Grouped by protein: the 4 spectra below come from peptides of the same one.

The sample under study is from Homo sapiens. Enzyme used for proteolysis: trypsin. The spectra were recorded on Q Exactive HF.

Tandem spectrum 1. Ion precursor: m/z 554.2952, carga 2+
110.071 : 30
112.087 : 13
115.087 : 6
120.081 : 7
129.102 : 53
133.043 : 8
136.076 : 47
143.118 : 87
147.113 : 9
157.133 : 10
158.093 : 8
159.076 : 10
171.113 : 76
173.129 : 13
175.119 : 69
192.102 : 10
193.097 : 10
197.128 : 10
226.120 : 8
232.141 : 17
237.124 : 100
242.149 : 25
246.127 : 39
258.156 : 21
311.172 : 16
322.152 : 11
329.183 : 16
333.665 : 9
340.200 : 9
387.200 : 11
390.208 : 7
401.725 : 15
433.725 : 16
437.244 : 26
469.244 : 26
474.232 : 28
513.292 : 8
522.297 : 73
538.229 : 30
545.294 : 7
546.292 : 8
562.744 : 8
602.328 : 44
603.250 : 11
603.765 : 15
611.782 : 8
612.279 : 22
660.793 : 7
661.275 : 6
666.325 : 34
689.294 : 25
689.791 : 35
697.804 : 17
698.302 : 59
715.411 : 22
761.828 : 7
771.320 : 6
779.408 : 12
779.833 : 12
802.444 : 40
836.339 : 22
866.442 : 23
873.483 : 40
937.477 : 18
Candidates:
* GLASLKSEM(ox)R - high, 99%
Interpreted peaks:
175.119 y1
322.152 y2
538.229 y4
666.325 y5
333.665 y5++
779.408 y6
390.208 y6++
866.442 y7
433.725 y7++
937.477 y8
469.244 y8++
171.113 b2
242.149 b3
329.183 b4
158.093 y1-NH3
258.156 y2-CH4SO
387.200 y3-CH4SO
474.232 y4-CH4SO
602.328 y5-CH4SO
715.411 y6-CH4SO
802.444 y7-CH4SO
401.725 y7-CH4SO++
873.483 y8-CH4SO
437.244 y8-CH4SO++
311.172 b4-H2O
143.118 a2
522.297 precursor-CH4SO++
545.294 precursor-H2O++
112.087 R-NH3 immonium

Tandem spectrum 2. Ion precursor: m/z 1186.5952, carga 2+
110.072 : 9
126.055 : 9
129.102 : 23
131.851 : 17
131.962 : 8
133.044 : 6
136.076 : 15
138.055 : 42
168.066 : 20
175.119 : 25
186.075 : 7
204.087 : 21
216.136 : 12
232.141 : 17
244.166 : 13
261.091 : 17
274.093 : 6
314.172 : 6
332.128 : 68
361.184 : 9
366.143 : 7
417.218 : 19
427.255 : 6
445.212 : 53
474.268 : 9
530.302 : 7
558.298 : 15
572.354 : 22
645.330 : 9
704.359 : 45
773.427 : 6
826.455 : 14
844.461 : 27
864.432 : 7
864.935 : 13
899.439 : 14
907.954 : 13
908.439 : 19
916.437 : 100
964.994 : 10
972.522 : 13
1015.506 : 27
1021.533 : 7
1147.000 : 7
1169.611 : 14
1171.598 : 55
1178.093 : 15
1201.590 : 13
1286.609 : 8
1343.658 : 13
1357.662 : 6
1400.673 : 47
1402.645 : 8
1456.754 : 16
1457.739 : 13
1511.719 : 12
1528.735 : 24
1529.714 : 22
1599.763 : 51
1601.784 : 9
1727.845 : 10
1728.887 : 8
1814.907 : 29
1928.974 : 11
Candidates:
* MEALISKAQGGDGVVPDTELEGR - high, 99%
Interpreted peaks:
175.119 y1
232.141 y2
361.184 y3
474.268 y4
704.359 y6
916.437 y8
1015.506 y9
1171.598 y11
1286.609 y12
1343.658 y13
1400.673 y14
1528.735 y15
1599.763 y16
1727.845 y17
864.432 y17++
1814.907 y18
907.954 y18++
261.091 b2
332.128 b3
445.212 b4
558.298 b5
645.330 b6
773.427 b7
844.461 b8
972.522 b9
1201.590 b12
1456.754 b15
1511.719 y15-NH3
899.439 y18-NH3++
826.455 b8-H2O
417.218 a4
530.302 a5
1178.093 precursor-NH3++
216.136 int. SK
314.172 int. EAL
427.255 int. EALI
864.935 y17++ iso1

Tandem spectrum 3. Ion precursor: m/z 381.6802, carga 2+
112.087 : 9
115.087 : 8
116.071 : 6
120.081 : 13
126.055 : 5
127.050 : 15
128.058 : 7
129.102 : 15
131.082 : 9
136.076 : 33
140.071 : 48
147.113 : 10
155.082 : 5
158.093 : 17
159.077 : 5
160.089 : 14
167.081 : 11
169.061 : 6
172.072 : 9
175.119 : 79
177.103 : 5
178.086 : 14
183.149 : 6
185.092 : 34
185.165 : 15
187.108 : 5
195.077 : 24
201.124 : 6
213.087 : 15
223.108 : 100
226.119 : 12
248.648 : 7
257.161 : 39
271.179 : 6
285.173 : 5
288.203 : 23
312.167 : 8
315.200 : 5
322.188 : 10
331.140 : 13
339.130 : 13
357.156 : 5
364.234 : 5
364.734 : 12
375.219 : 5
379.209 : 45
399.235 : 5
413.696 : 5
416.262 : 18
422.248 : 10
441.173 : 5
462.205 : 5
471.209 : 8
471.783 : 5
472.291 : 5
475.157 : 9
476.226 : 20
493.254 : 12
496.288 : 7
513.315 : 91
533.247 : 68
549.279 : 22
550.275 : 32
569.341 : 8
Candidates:
* (pyro)-QTGNGFR - high, 99%
Interpreted peaks:
175.119 y1
322.188 y2
379.209 y3
493.254 y4
550.275 y5
213.087 b2
441.173 b5
158.093 y1-NH3
476.226 y4-NH3
533.247 y5-NH3
195.077 b2-H2O
185.092 a2
112.087 R-NH3 immonium
120.081 F immonium

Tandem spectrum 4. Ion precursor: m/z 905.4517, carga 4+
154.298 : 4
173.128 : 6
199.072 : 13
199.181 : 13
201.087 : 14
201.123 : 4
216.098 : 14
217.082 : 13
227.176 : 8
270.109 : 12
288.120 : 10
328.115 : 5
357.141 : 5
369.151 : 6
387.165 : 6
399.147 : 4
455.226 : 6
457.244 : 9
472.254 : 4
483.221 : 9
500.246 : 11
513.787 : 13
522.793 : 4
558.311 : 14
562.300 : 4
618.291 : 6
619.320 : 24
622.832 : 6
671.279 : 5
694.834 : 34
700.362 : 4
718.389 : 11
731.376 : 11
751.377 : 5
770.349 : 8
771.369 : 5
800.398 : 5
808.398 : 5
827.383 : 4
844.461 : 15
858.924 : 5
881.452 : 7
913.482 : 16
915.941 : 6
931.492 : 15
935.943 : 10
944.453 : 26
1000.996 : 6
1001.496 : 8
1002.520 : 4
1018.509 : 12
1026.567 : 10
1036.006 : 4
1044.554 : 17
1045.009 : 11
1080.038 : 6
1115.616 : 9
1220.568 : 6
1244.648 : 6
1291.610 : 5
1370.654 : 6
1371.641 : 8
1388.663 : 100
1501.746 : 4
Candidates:
* LITQM(ox)QLSLAESEASLGNTNIPASDHYVGPNGFK - high, 99%
Interpreted peaks:
562.300 y5
619.320 y6
718.389 y7
881.452 y8
1018.509 y9
1220.568 y11
1291.610 y12
1388.663 y13
694.834 y13++
1501.746 y14
751.377 y14++
808.398 y15++
858.924 y16++
915.941 y17++
944.453 y18++
1000.996 y19++
1080.038 y21++
227.176 b2
731.376 b6
844.461 b7
931.492 b8
1115.616 b10
1244.648 b11
1370.654 y13-H2O
1371.641 y13-NH3
935.943 y18-NH3++
1036.006 y20-NH3++
913.482 b8-H2O
1026.567 b9-H2O
199.181 a2
173.128 int. LS-CO
199.072 int. ES-H2O
201.087 int. AE
201.123 int. LS
216.098 int. NT
217.082 int. ES
270.109 int. AES-H2O
288.120 int. AES
387.165 int. GNTN
671.279 int. PASDHY
1001.496 y19++ iso1

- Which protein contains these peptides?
  Laminin subunit gamma-2 (LAMC2, Q13753).

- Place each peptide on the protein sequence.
  QTGNGFR (46-52), MEALISKAQGGDGVVPDTELEGR (630-652), LITQMQLSLAESEASLGNTNIPASDHYVGPNGFK (722-755), GLASLKSEMR (1045-1054).

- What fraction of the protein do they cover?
  Residues covered: 74; residues in the protein: 1193; coverage: 6%.